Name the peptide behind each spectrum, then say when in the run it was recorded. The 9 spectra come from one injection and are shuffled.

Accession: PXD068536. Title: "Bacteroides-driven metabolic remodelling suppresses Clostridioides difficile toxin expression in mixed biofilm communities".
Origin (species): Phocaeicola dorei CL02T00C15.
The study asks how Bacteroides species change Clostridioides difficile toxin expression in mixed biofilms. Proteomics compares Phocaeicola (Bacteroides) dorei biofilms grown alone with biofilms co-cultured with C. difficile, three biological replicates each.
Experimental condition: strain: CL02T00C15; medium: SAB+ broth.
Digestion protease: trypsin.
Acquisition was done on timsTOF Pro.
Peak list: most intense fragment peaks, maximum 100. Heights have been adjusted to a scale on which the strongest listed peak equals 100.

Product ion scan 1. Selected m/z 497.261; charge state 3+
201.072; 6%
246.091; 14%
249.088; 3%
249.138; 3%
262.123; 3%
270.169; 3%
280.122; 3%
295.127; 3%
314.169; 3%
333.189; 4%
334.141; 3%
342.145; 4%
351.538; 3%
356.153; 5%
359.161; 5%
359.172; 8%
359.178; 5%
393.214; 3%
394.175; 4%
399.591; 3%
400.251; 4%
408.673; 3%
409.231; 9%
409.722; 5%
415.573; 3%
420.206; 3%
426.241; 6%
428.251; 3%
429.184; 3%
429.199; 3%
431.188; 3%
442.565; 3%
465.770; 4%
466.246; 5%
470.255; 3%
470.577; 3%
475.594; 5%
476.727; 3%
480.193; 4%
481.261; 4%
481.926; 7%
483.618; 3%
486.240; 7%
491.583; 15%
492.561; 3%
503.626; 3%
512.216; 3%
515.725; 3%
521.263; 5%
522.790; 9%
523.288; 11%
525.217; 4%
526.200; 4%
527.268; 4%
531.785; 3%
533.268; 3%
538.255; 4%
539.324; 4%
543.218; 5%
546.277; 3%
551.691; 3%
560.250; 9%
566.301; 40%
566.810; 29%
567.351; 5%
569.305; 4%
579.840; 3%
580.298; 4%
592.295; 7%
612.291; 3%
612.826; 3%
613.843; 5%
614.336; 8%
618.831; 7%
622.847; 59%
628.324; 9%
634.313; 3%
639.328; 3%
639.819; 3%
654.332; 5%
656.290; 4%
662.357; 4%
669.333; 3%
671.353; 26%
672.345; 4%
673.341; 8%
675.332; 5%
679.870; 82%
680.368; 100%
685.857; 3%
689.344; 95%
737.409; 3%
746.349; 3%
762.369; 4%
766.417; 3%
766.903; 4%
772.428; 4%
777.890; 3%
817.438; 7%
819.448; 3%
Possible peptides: {"MNLSNLKPAEGSTK": "confident"}
Explained peaks: 246.091 b2, 342.145 b3-NH3, 359.172 b3, 409.231 y8(2+), 428.251 internal LSNL, 429.184 b4-NH3, 465.770 y9(2+), 491.583 p-NH3(3+), 521.263 y5, 522.790 y10(2+), 523.288 y10(2+) iso1, 543.218 b5-NH3, 560.250 b5, 566.301 y11(2+), 592.295 y6, 613.843 y12-H2O(2+), 614.336 y12-NH3(2+), 622.847 y12(2+), 671.353 y13-NH3(2+), 672.345 b13(2+), 673.341 b6, 679.870 y13(2+), 680.368 y13(2+) iso1, 689.344 y7, 817.438 y8
tR = 31.2 min

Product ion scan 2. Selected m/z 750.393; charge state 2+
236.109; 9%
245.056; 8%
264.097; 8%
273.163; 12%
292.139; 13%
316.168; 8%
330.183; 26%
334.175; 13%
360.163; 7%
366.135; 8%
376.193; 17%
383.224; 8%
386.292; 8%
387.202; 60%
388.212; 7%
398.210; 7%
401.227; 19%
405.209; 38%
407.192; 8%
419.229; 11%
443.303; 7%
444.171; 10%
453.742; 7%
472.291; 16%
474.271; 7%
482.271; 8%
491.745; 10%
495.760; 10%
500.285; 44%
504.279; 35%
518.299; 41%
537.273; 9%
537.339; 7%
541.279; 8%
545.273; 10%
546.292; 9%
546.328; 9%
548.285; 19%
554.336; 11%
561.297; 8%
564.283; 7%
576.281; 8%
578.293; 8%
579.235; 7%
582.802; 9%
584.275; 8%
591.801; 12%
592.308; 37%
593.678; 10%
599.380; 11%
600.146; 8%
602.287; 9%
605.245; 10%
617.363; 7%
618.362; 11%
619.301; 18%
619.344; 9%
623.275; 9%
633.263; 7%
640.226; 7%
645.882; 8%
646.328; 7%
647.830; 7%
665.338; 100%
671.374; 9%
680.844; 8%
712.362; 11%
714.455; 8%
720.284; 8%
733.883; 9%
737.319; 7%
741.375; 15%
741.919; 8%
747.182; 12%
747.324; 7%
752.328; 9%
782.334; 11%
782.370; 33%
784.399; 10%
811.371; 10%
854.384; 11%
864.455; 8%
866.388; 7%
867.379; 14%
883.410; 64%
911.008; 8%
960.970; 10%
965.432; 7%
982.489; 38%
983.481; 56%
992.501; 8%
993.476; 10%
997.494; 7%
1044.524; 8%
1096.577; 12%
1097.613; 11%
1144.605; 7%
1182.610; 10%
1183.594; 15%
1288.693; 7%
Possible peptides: {"AVFSIVTYDKDNK": "confident"}
Explained peaks: 334.175 internal VFS, 387.202 b4-H2O, 405.209 b4, 407.192 internal YDK, 491.745 y8(2+), 500.285 b5-H2O, 504.279 y4, 518.299 b5, 548.285 y9(2+), 582.802 y10-H2O(2+), 591.801 y10(2+), 602.287 y5-NH3, 617.363 b6, 619.301 y5, 665.338 y11(2+), 741.375 p-H2O(2+), 782.370 y6, 866.388 y7-NH3, 883.410 y7, 982.489 y8, 1182.610 y10
tR = 38.8 min

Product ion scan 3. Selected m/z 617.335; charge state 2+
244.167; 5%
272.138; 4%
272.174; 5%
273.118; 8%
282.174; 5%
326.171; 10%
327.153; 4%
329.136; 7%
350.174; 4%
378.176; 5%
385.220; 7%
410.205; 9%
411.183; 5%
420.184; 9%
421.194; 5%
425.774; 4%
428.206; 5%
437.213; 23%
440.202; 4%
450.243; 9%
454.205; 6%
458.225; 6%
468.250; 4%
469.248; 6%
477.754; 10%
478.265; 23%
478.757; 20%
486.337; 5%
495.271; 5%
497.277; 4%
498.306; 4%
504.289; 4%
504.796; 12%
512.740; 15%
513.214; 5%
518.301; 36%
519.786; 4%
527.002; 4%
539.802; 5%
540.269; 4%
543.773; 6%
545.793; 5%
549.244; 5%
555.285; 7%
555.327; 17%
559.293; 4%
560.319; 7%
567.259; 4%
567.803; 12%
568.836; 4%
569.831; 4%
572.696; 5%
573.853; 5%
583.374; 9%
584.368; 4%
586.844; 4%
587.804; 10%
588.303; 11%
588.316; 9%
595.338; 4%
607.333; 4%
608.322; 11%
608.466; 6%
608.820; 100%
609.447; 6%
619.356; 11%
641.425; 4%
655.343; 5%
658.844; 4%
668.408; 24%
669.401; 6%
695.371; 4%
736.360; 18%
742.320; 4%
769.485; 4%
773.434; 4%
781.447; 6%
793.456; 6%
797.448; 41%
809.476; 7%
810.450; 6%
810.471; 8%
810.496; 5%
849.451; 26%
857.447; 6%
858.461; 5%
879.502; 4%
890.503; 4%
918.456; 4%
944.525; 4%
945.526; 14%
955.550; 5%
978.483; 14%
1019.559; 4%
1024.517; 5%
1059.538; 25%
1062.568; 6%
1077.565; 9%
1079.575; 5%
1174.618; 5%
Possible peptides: {"RVELGLEFDR": "confident"}
Explained peaks: 272.138 y2-H2O, 273.118 y2-NH3, 385.220 b3, 420.184 y3-NH3, 437.213 y3, 498.306 b4, 555.327 b5, 608.322 p-H2O(2+), 608.820 p-NH3(2+), 668.408 b6, 736.360 y6, 797.448 b7, 849.451 y7, 944.525 b8, 978.483 y8, 1059.538 b9, 1077.565 y9
tR = 39.7 min

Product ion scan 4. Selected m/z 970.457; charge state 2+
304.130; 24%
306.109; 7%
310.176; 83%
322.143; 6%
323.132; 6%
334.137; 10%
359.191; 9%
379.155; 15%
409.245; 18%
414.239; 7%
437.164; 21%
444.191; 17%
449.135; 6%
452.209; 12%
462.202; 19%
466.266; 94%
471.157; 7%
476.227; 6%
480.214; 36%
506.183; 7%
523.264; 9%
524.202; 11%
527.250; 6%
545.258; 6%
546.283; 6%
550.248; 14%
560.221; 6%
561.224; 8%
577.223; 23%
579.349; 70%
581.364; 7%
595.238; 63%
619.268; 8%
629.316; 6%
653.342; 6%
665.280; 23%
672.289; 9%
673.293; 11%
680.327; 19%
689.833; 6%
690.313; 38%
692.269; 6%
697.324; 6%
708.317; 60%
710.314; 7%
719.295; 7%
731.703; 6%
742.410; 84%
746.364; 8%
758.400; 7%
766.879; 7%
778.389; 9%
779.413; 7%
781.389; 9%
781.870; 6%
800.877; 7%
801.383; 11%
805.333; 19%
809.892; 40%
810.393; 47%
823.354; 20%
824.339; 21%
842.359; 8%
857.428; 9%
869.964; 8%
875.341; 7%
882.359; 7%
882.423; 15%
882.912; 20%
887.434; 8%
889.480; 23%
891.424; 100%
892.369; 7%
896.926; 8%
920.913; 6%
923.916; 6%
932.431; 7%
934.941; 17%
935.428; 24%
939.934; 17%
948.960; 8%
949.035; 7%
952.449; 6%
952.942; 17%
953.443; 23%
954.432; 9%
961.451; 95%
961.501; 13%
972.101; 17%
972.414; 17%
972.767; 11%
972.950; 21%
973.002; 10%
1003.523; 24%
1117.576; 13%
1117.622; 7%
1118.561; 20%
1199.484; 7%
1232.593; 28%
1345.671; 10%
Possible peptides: {"ASYGTDLDNNFYLGVYK": "confident"}
Explained peaks: 304.130 b3-H2O, 310.176 y2, 322.143 b3, 379.155 b4, 409.245 y3, 437.164 internal YGTD, 462.202 b5-H2O, 466.266 y4, 480.214 b5, 577.223 b6-H2O, 579.349 y5, 595.238 b6, 680.327 a7, 690.313 b7-H2O, 708.317 b7, 742.410 y6, 781.389 y13(2+), 800.877 y14-H2O(2+), 801.383 y14-NH3(2+), 805.333 b8-H2O, 809.892 y14(2+), 810.393 y14(2+) iso1, 823.354 b8, 882.423 y15-H2O(2+), 882.912 y15-NH3(2+), 889.480 y7, 891.424 y15(2+), 934.941 y16(2+), 961.451 p-H2O(2+), 1003.523 y8, 1117.576 y9, 1232.593 y10, 1345.671 y11
tR = 47.8 min

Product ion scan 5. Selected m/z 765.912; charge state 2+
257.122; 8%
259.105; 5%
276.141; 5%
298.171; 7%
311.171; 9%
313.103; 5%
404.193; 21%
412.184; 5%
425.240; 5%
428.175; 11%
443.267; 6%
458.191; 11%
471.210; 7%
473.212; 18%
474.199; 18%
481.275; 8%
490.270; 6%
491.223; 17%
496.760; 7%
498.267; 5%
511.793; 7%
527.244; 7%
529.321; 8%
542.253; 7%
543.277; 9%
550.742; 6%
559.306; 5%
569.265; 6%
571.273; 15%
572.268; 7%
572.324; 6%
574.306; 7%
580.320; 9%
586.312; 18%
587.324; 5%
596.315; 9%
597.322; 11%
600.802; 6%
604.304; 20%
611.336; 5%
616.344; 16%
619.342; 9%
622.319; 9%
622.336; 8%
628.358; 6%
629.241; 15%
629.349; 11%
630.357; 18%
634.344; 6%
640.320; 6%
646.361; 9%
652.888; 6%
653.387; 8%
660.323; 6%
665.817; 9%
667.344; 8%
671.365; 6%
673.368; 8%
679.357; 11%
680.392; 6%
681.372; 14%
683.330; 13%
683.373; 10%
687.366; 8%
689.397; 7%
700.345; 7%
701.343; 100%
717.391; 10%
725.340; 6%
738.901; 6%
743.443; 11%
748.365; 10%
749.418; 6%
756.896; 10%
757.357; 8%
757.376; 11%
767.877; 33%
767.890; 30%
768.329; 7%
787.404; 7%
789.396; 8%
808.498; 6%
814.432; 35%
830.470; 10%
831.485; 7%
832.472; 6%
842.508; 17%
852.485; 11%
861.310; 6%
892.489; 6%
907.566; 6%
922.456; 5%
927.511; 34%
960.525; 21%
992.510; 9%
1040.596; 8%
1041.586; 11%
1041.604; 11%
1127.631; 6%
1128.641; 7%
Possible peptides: {"FQQSILLPDNVEK": "confident"}
Explained peaks: 259.105 b2-NH3, 404.193 b3, 473.212 b4-H2O, 474.199 b4-NH3, 491.223 b4, 511.793 y9-H2O(2+), 604.304 b5, 619.342 y11-H2O(2+), 628.358 y11(2+), 683.330 y6-H2O, 683.373 y12-H2O(2+), 689.397 a6, 701.343 y6, 717.391 b6, 756.896 p-H2O(2+), 814.432 y7, 830.470 b7, 927.511 y8, 1040.596 y9, 1127.631 y10, 1128.641 y10 iso1
tR = 43.0 min

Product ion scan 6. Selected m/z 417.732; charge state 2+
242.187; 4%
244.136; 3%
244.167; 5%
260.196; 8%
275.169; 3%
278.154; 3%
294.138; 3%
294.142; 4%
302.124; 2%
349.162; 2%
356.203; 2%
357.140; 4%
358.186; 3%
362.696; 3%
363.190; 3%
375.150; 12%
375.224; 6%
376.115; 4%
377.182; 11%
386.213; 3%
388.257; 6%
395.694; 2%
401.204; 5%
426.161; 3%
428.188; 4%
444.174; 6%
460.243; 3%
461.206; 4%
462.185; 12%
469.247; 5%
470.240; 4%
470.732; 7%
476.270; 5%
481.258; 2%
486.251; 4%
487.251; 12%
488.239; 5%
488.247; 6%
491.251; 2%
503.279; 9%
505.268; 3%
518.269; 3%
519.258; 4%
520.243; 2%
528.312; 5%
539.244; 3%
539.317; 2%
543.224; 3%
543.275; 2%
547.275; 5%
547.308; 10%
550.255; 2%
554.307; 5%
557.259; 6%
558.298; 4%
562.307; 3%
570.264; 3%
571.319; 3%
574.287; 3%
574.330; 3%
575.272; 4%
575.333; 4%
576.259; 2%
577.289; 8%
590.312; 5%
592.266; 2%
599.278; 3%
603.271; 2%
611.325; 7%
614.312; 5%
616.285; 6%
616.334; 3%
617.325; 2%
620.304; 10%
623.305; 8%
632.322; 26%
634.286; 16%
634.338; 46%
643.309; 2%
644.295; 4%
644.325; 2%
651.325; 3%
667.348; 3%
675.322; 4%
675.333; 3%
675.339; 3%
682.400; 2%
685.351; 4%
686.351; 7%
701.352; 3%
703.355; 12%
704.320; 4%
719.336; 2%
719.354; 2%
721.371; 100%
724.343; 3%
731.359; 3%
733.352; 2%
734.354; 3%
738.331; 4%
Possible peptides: {"ISSATDIK": "confident"}
Explained peaks: 242.187 y2-H2O, 260.196 y2, 375.150 internal SATD, 375.224 y3, 401.204 internal ATDI, 460.243 b5, 476.270 y4, 547.275 a6, 547.308 y5, 557.259 b6-H2O, 575.272 b6, 616.334 y6-H2O, 634.338 y6, 703.355 y7-H2O, 721.371 y7
tR = 21.2 min

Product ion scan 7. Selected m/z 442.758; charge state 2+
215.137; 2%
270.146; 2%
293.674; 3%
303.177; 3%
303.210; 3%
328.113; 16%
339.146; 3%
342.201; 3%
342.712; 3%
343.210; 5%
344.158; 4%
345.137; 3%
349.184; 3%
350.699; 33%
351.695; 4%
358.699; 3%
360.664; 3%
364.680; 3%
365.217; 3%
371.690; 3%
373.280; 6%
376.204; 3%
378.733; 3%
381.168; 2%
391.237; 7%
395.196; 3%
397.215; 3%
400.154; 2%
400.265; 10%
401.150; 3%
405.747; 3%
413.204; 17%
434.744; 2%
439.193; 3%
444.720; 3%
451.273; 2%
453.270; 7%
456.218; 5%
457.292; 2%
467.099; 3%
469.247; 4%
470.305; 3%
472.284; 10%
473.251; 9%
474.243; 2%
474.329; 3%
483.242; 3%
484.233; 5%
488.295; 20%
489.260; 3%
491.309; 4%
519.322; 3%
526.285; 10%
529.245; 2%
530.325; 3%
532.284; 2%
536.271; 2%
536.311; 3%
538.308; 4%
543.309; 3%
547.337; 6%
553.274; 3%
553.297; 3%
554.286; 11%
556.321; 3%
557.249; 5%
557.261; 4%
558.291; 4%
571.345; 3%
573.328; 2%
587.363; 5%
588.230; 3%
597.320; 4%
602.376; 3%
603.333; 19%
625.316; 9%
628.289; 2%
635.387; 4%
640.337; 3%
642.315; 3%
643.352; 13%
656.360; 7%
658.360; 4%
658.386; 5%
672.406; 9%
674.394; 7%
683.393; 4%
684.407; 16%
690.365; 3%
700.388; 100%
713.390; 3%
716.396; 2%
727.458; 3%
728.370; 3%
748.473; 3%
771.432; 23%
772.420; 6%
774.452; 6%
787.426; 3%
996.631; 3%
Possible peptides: {"IAPDDLIK": "confident"}
Explained peaks: 328.113 internal PDD, 342.201 internal DLI, 350.699 y6(2+), 373.280 y3, 397.215 b4, 470.305 y4-H2O, 554.286 internal PDDLI, 603.333 y5, 625.316 b6, 700.388 y6, 771.432 y7
tR = 37.0 min

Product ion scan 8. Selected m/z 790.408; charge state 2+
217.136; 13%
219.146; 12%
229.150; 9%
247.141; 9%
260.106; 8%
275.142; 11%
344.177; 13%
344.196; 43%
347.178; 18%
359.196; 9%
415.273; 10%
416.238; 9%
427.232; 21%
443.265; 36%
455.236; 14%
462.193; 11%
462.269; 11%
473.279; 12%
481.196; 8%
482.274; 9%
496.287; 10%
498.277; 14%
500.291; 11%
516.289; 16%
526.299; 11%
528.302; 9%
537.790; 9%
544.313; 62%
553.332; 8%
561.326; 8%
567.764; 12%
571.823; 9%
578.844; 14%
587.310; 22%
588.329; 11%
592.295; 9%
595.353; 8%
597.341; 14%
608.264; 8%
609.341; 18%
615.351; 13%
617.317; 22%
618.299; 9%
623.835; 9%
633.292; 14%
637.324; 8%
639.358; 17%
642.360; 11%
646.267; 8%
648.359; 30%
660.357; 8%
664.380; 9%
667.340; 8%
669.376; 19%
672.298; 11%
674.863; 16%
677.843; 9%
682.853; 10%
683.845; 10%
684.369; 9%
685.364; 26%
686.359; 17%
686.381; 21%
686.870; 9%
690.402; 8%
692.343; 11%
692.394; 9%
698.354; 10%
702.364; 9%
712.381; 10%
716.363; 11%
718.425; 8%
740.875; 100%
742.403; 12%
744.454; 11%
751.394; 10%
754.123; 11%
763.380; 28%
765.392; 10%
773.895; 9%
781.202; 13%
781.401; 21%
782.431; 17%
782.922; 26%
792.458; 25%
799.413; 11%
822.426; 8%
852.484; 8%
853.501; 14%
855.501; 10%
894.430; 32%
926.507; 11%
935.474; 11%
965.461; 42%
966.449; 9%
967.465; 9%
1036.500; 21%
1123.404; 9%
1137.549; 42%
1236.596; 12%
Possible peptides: {"VPFVTAAMDTVTEAK": "confident"}
Explained peaks: 344.196 b3, 415.273 a4, 443.265 b4, 526.299 b5-H2O, 544.313 b5, 597.341 b6-H2O, 615.351 b6, 648.359 y6, 686.381 b7, 692.343 y13(2+), 740.875 y14(2+), 763.380 y7, 781.401 p-H2O(2+), 799.413 b8-H2O, 894.430 y8, 965.461 y9, 1036.500 y10, 1137.549 y11, 1236.596 y12
tR = 49.5 min

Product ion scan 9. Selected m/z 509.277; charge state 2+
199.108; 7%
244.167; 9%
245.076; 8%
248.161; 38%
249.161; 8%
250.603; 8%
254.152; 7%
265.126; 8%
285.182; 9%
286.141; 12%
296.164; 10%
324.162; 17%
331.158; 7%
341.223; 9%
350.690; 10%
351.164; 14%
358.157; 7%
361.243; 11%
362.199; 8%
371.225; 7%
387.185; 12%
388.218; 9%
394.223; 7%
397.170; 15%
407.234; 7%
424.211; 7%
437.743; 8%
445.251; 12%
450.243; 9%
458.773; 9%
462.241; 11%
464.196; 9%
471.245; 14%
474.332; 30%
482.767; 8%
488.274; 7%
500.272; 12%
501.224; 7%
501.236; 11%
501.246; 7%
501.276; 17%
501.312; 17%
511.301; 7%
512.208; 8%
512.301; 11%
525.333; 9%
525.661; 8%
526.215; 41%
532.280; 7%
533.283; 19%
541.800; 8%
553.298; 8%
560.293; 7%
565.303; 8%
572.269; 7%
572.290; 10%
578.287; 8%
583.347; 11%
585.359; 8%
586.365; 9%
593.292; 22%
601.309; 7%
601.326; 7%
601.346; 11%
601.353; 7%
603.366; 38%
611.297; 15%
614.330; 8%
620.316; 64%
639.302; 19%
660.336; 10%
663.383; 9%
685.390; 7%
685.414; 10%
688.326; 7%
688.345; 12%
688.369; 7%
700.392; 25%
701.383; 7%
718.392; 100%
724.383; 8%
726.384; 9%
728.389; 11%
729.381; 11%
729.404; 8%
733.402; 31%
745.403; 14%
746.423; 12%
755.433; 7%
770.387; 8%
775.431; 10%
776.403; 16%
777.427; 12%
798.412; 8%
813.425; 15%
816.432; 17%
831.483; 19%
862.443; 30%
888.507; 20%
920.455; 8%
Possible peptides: {"EGLDEIITK": "confident"}
Explained peaks: 248.161 y2, 286.141 internal GLD, 358.157 internal LDE, 361.243 y3, 397.170 b4-H2O, 407.234 y7-H2O(2+), 471.245 internal LDEI, 474.332 y4, 500.272 p-H2O(2+), 526.215 b5-H2O, 585.359 y5-H2O, 603.366 y5, 639.302 b6-H2O, 700.392 y6-H2O, 701.383 y6-NH3, 718.392 y6, 770.387 b7, 831.483 y7, 888.507 y8
tR = 38.1 min